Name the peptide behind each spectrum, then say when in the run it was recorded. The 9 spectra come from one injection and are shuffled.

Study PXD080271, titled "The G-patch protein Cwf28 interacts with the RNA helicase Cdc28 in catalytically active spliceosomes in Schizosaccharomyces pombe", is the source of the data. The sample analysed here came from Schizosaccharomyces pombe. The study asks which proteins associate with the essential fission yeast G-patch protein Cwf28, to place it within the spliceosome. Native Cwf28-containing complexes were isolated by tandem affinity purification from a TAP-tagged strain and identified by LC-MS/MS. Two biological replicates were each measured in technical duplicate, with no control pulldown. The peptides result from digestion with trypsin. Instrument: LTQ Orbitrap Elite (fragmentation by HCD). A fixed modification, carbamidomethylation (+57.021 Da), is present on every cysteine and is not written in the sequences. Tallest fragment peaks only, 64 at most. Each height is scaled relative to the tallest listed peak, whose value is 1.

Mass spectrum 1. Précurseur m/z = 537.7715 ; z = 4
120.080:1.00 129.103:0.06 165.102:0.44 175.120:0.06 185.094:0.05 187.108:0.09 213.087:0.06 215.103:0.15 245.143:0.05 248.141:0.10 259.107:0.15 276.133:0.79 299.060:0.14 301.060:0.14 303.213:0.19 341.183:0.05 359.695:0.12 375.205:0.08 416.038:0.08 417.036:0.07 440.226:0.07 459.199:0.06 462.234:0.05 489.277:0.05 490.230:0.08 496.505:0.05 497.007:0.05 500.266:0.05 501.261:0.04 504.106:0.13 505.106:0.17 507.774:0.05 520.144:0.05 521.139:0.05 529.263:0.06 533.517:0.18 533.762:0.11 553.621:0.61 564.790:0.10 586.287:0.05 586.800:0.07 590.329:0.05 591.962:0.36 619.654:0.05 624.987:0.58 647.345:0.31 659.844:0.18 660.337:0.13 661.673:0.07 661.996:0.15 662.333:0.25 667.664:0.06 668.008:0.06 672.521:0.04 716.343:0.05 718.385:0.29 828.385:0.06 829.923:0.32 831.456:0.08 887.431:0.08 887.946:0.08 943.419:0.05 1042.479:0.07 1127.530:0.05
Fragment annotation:
- 175.120: y(1) +R
- 303.213: y(2) +K
- 489.277: y(4) +AD
- 245.143: y(4)++
- 590.329: y(5) +T
- 647.345: y(6) +G
- 718.385: y(7) +A
- 359.695: y(7)++
- 831.456: y(8) +L
- 659.844: y(12)++
- 440.226: y(12)+++
- 829.923: y(15)++ +PDK
- 553.621: y(15)+++
- 887.431: y(16)++ +D
- 591.962: y(16)+++
- 624.987: y(17)+++ +V
- 667.664: y(18)+++ +Q
- 276.133: b(2) +FQ
- 375.205: b(3) +V
- 490.230: b(4) +D
- 259.107: b(2)-NH3
- 248.141: a(2)
- 462.234: a(4)
- 533.517: precursor-NH3++++
- 187.108: internal VD-CO
- 213.087: internal DP
- 215.103: internal VD
- 341.183: internal PDK
- 120.080: immonium F
Proposed peptides:
1. FQVDPDKPNEFLAGTADKR (high)
RT (min): 48.6

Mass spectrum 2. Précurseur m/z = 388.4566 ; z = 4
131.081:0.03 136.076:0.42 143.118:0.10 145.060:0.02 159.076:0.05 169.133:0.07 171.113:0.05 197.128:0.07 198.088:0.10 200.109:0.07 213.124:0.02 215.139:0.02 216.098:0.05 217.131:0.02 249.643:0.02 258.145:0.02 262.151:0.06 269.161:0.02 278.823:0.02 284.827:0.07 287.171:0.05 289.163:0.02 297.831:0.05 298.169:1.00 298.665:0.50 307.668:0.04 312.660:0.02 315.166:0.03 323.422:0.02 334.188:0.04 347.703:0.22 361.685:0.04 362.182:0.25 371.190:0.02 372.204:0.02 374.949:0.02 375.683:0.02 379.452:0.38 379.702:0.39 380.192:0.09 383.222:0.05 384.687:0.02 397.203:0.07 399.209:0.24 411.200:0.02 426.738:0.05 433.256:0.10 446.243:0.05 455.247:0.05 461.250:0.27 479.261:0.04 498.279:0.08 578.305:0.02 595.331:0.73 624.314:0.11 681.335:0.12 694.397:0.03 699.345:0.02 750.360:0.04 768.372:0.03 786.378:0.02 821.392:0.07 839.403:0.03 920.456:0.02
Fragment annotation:
- 262.151: y(2) +SR
- 399.209: y(3) +H
- 200.109: y(3)++
- 498.279: y(4) +V
- 249.643: y(4)++
- 595.331: y(5) +P
- 298.169: y(5)++
- 694.397: y(6) +V
- 347.703: y(6)++
- 383.222: y(7)++ +A
- 426.738: y(8)++ +S
- 284.827: y(8)+++
- 455.247: y(9)++ +G
- 380.192: b(3) +ELH
- 479.261: b(4) +V
- 699.345: b(6) +YG
- 786.378: b(7) +S
- 578.305: y(5)-NH3
- 289.163: y(5)-H2O++
- 446.243: y(9)-H2O++
- 362.182: b(3)-H2O
- 461.250: b(4)-H2O
- 624.314: b(5)-H2O
- 312.660: b(5)-H2O++
- 681.335: b(6)-H2O
- 768.372: b(7)-H2O
- 384.687: b(7)-H2O++
- 839.403: b(8)-H2O
- 215.139: a(2)
- 131.081: internal SA-CO
- 143.118: internal AV-CO
- 145.060: internal GS
- 159.076: internal SA
- 169.133: internal VP-CO
- 171.113: internal AV
- 197.128: internal VP
- 198.088: internal GSA-H2O
- 216.098: internal GSA
- 258.145: internal SAV
- 315.166: internal GSAV
- 334.188: internal PVH
- 433.256: internal VPVH
- 136.076: immonium Y
Proposed peptides:
1. ELHVYGSAVPVHSR (high)
RT (min): 38.8

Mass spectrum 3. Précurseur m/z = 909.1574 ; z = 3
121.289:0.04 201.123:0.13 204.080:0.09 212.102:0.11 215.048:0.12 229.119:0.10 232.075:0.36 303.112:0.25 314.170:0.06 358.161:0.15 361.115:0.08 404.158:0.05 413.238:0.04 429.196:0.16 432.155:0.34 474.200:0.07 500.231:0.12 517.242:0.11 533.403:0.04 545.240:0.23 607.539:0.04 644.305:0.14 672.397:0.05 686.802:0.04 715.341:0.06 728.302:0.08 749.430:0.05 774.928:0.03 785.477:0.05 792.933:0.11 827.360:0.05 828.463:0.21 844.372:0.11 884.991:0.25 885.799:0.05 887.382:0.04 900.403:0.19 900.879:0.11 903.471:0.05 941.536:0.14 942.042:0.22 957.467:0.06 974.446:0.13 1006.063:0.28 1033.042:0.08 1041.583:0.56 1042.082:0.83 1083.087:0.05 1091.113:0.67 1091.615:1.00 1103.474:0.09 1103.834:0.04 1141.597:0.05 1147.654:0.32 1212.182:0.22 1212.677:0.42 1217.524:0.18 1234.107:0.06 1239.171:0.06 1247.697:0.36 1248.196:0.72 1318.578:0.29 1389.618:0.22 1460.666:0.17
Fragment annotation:
- 672.397: y(6)
- 785.477: y(7) +I
- 749.430: y(13)++
- 792.933: y(14)++ +S
- 828.463: y(15)++ +A
- 884.991: y(16)++ +I
- 941.536: y(17)++ +L
- 1006.063: y(18)++ +E
- 1041.583: y(19)++ +A
- 1091.113: y(20)++ +V
- 1147.654: y(21)++ +I
- 1212.182: y(22)++ +E
- 1247.697: y(23)++ +A
- 232.075: b(2) +AC
- 303.112: b(3) +A
- 432.155: b(4) +E
- 545.240: b(5) +I
- 644.305: b(6) +V
- 715.341: b(7) +A
- 844.372: b(8) +E
- 957.467: b(9) +L
- 1141.597: b(11) +IA
- 1239.171: y(23)-NH3++
- 204.080: a(2)
- 404.158: a(4)
- 517.242: a(5)
- 903.471: precursor-NH3+++
- 314.170: internal AEI
- 361.115: internal CAE
- 413.238: internal AEIV
- 474.200: internal CAEI
- 942.042: y(17)++ isotope
- 1042.082: y(19)++ isotope
- 1091.615: y(20)++ isotope
- 1212.677: y(22)++ isotope
- 1248.196: y(23)++ isotope
Proposed peptides:
1. ACAEIVAELIASENQNKVINLNALK (high)
RT (min): 66.3

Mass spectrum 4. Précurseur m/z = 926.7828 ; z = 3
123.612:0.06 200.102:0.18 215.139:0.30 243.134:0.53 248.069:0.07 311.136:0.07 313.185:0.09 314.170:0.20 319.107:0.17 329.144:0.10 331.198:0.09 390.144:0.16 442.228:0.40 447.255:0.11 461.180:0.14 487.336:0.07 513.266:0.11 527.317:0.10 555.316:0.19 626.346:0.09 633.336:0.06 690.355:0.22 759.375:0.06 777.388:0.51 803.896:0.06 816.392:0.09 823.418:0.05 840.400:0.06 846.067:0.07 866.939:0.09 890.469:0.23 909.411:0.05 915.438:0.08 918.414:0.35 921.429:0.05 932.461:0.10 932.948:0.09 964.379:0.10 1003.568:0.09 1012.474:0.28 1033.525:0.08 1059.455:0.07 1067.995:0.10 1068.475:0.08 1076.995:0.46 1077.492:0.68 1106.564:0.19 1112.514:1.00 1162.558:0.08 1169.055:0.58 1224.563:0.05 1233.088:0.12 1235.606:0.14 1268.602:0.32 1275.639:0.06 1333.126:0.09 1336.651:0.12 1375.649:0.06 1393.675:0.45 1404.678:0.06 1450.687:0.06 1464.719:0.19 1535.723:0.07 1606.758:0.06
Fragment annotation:
- 487.336: y(4)
- 1033.525: y(9)
- 1162.558: y(10) +E
- 1275.639: y(11) +L
- 823.418: y(14)++ +QLE
- 866.939: y(15)++ +S
- 932.461: y(16)++ +M
- 1012.474: y(17)++ +C
- 1076.995: y(18)++ +E
- 1112.514: y(19)++ +A
- 1169.055: y(20)++ +L
- 1233.088: y(21)++ +Q
- 1268.602: y(22)++ +A
- 846.067: y(22)+++
- 1333.126: y(23)++ +E
- 243.134: b(2) +IE
- 314.170: b(3) +A
- 442.228: b(4) +Q
- 555.316: b(5) +L
- 626.346: b(6) +A
- 1067.995: y(18)-H2O++
- 1068.475: y(18)-NH3++
- 1224.563: y(21)-NH3++
- 215.139: a(2)
- 527.317: a(5)
- 200.102: internal AQ
- 311.136: internal EAQ-H2O
- 313.185: internal AQL
- 329.144: internal EAQ
- 1077.492: y(18)++ isotope
Proposed peptides:
1. IEAQLAECMSQLELEDTNTDALRK (high)
RT (min): 59.8

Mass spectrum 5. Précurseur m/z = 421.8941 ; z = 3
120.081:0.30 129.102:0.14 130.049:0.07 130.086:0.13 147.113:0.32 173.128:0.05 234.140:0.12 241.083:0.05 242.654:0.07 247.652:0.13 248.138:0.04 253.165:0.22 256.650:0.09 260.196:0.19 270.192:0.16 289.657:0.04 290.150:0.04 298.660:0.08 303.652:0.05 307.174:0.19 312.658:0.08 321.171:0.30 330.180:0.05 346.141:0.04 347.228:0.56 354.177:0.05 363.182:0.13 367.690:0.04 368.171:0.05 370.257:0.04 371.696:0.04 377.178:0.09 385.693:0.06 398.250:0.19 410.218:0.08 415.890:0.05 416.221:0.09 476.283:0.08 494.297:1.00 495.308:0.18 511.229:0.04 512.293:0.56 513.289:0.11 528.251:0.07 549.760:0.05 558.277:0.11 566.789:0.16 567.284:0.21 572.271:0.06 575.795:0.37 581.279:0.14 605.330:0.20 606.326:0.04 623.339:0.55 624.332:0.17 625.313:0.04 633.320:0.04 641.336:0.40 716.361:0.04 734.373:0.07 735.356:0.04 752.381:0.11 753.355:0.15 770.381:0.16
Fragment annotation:
- 147.113: y(1) +K
- 260.196: y(2) +L
- 347.228: y(3) +S
- 494.297: y(4) +F
- 247.652: y(4)++
- 623.339: y(5) +E
- 752.381: y(6) +E
- 575.795: y(9)++ +RQN
- 270.192: b(2) +IR
- 398.250: b(3) +Q
- 512.293: b(4) +N
- 256.650: b(4)++
- 641.336: b(5) +E
- 321.171: b(5)++
- 770.381: b(6) +E
- 385.693: b(6)++
- 129.102: y(1)-H2O
- 130.086: y(1)-NH3
- 476.283: y(4)-H2O
- 605.330: y(5)-H2O
- 734.373: y(6)-H2O
- 735.356: y(6)-NH3
- 367.690: y(6)-H2O++
- 566.789: y(9)-H2O++
- 567.284: y(9)-NH3++
- 253.165: b(2)-NH3
- 248.138: b(4)-NH3++
- 312.658: b(5)-NH3++
- 753.355: b(6)-NH3
- 377.178: b(6)-NH3++
- 370.257: a(3)
- 415.890: precursor-H2O+++
- 416.221: precursor-NH3+++
- 528.251: internal RQNE
- 120.081: immonium F
Proposed peptides:
1. IRQNEEFSLK (high)
RT (min): 39.2

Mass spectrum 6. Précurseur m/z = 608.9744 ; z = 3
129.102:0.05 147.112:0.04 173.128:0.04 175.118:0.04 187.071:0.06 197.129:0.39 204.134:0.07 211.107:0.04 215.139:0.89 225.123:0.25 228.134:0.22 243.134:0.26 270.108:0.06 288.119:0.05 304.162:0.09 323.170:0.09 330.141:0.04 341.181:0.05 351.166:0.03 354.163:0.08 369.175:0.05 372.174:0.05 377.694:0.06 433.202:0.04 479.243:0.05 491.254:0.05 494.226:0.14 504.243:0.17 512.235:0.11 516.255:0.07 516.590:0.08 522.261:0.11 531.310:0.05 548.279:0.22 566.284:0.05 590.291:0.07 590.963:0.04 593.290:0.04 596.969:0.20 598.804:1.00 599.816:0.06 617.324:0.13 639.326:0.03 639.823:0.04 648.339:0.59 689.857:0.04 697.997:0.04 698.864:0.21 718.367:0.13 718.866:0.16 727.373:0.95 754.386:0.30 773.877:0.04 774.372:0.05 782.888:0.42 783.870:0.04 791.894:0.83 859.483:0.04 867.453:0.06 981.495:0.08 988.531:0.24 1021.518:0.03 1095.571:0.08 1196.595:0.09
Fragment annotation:
- 175.118: y(1) +R
- 304.162: y(2) +E
- 433.202: y(3) +E
- 504.243: y(4) +A
- 617.324: y(5) +I
- 754.386: y(6) +H
- 377.694: y(6)++
- 867.453: y(7) +I
- 981.495: y(8) +N
- 491.254: y(8)++
- 1095.571: y(9) +N
- 548.279: y(9)++
- 1196.595: y(10) +T
- 598.804: y(10)++
- 648.339: y(11)++ +V
- 698.864: y(12)++ +T
- 727.373: y(13)++ +G
- 791.894: y(14)++ +E
- 243.134: b(2) +EI
- 372.174: b(3) +E
- 590.291: y(10)-NH3++
- 639.326: y(11)-H2O++
- 639.823: y(11)-NH3++
- 689.857: y(12)-H2O++
- 718.367: y(13)-H2O++
- 718.866: y(13)-NH3++
- 782.888: y(14)-H2O++
- 225.123: b(2)-H2O
- 354.163: b(3)-H2O
- 512.235: b(5)-H2O
- 215.139: a(2)
- 187.071: internal EG
- 228.134: internal NI
- 270.108: internal EGT-H2O
- 288.119: internal EGT
- 330.141: internal TNN
Proposed peptides:
1. EIEGTVTNNIHIAEER (high)
RT (min): 46.4

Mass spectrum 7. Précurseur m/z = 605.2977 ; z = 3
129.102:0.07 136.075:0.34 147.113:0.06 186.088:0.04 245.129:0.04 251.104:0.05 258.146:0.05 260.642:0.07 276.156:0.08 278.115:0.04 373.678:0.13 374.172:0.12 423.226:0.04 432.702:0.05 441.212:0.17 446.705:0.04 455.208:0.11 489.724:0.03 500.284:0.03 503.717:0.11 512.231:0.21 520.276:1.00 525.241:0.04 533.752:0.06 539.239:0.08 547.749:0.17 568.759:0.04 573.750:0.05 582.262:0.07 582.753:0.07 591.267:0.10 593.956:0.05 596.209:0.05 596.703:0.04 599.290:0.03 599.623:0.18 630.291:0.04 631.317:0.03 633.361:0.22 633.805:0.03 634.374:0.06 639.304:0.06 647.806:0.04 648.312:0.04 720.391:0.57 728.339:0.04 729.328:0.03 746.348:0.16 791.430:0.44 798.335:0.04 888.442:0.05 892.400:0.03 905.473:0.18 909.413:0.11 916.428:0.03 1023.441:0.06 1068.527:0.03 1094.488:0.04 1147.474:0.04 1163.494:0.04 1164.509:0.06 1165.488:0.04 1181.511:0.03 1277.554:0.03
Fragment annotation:
- 147.113: y(1) +K
- 276.156: y(2) +E
- 423.226: y(3) +F
- 520.276: y(4) +P
- 260.642: y(4)++
- 633.361: y(5) +I
- 720.391: y(6) +S
- 791.430: y(7) +A
- 905.473: y(8) +N
- 1068.527: y(9) +Y
- 129.102: b(2)++ +KK
- 500.284: b(4) +NE
- 631.317: b(5) +M
- 746.348: b(6) +D
- 373.678: b(6)++
- 909.413: b(7) +Y
- 455.208: b(7)++
- 1023.441: b(8) +N
- 512.231: b(8)++
- 1094.488: b(9) +A
- 547.749: b(9)++
- 1181.511: b(10) +S
- 591.267: b(10)++
- 647.806: b(11)++ +I
- 258.146: y(2)-H2O
- 888.442: y(8)-NH3
- 728.339: b(6)-H2O
- 729.328: b(6)-NH3
- 503.717: b(8)-NH3++
- 539.239: b(9)-NH3++
- 1164.509: b(10)-NH3
- 582.262: b(10)-H2O++
- 582.753: b(10)-NH3++
- 639.304: b(11)-NH3++
- 599.290: precursor-H2O+++
- 599.623: precursor-NH3+++
- 186.088: internal NA
- 245.129: internal PF
- 278.115: internal YN
- 374.172: internal PFE
- 136.075: immonium Y
- 648.312: b(11)++ isotope
Proposed peptides:
1. KKNEMDYNASIPFEK (high)
RT (min): 44.0

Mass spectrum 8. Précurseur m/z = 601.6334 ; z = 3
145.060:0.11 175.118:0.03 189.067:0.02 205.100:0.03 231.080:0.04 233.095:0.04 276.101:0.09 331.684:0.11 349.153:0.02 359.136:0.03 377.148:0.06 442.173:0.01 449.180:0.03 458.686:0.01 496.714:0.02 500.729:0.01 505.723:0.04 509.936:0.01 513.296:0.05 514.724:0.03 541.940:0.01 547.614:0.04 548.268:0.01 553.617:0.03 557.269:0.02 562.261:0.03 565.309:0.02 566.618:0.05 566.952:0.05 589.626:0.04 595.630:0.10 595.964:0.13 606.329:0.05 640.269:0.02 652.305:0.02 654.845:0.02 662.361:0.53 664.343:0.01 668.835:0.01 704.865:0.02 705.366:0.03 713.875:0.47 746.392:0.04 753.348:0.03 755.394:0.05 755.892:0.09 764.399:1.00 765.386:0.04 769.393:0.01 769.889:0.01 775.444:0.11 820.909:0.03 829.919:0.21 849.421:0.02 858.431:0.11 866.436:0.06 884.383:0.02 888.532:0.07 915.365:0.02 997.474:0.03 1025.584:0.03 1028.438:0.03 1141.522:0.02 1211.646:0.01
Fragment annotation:
- 175.118: y(1) +R
- 565.309: y(4) +NLY
- 662.361: y(5) +P
- 331.684: y(5)++
- 775.444: y(6) +I
- 888.532: y(7) +L
- 1025.584: y(8) +H
- 513.296: y(8)++
- 1211.646: y(10) +GE
- 606.329: y(10)++
- 713.875: y(12)++ +TN
- 764.399: y(13)++ +T
- 509.936: y(13)+++
- 829.919: y(14)++ +M
- 553.617: y(14)+++
- 858.431: y(15)++ +G
- 145.060: b(2) +SG
- 276.101: b(3) +M
- 377.148: b(4) +T
- 915.365: b(9)
- 1028.438: b(10) +L
- 514.724: b(10)++
- 1141.522: b(11) +I
- 654.845: y(11)-NH3++
- 704.865: y(12)-H2O++
- 705.366: y(12)-NH3++
- 755.394: y(13)-H2O++
- 755.892: y(13)-NH3++
- 820.909: y(14)-H2O++
- 849.421: y(15)-H2O++
- 359.136: b(4)-H2O
- 449.180: b(9)-H2O++
- 505.723: b(10)-H2O++
- 562.261: b(11)-H2O++
- 349.153: a(4)
- 595.630: precursor-H2O+++
- 595.964: precursor-NH3+++
- 189.067: internal GM
- 205.100: internal MT-CO
- 233.095: internal MT
Proposed peptides:
1. SGMTTNGEHLIPNLYR (high)
RT (min): 50.8

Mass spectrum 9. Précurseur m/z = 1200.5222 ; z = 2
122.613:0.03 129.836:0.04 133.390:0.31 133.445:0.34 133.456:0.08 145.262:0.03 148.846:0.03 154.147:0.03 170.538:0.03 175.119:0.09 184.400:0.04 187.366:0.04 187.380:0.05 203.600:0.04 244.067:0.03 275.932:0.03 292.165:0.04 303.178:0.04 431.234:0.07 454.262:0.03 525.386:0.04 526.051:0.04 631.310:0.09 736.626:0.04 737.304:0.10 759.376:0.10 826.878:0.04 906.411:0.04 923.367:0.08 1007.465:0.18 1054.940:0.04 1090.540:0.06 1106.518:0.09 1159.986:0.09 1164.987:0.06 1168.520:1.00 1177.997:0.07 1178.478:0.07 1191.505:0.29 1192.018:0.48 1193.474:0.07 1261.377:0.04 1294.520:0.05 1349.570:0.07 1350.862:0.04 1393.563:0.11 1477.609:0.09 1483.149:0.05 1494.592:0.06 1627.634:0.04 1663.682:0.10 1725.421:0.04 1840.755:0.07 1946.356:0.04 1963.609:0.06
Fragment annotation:
- 175.119: y(1) +R
- 303.178: y(2) +Q
- 431.234: y(3) +Q
- 631.310: y(5) +AE
- 759.376: y(7) +GA
- 906.411: y(8) +M[Oxidation]
- 1007.465: y(9) +T
- 1106.518: y(10) +V
- 1054.940: y(19)++
- 292.165: b(2) +YK
- 737.304: b(6)
- 923.367: b(8) +GE
- 1294.520: b(11) +QNE
- 1393.563: b(12) +V
- 1840.755: b(17)
- 1477.609: b(13)-NH3
- 1168.520: precursor-CH4SO++
- 1191.505: precursor-H2O++
- 1192.018: precursor-NH3++
Proposed peptides:
1. YKDSNEGEQNEVTM[Oxidation]GAAEQQR (high)
RT (min): 34.5